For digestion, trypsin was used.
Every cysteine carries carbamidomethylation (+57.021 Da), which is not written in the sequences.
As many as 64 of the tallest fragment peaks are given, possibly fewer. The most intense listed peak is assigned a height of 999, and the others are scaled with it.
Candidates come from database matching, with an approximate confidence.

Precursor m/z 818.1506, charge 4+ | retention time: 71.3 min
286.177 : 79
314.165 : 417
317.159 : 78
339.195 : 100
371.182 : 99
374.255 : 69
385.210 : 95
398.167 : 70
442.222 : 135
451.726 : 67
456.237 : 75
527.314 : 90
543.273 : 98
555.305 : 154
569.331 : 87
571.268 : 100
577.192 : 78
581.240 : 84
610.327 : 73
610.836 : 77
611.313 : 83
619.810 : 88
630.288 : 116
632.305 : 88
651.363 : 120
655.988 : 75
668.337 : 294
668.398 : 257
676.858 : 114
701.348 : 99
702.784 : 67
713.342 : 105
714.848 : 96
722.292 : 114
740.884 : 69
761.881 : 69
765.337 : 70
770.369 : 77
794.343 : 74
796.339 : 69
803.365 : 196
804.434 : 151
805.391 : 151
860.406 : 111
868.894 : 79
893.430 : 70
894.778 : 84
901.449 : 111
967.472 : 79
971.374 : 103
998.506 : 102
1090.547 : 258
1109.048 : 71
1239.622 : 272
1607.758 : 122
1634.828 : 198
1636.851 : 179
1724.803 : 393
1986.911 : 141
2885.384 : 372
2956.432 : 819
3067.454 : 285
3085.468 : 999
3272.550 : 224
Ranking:
1. ALEAGEEVEKLNYVDEEIFATDDTVDKVK - fairly high, 90%
Molecular formula: C143H225N33O54; Precursor error: -4.3 ppm; Cleavages seen: 11 of 28; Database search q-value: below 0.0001
Peak assignments: {"a3": 286.177, "b3": 314.165, "b4": 385.210, "b5": 442.222, "y8-NH3^2": 451.726, "a6": 543.273, "b6": 571.268, "y11-NH3^2": 611.313, "y11^2": 619.810, "b13-H2O^2": 714.848, "y13^2": 740.884, "y7": 804.434, "y14^2": 805.391, "y8-H2O": 901.449, "y15": 1724.803, "y17": 1986.911, "y25": 2885.384, "y26": 2956.432, "y27-H2O": 3067.454, "y27": 3085.468}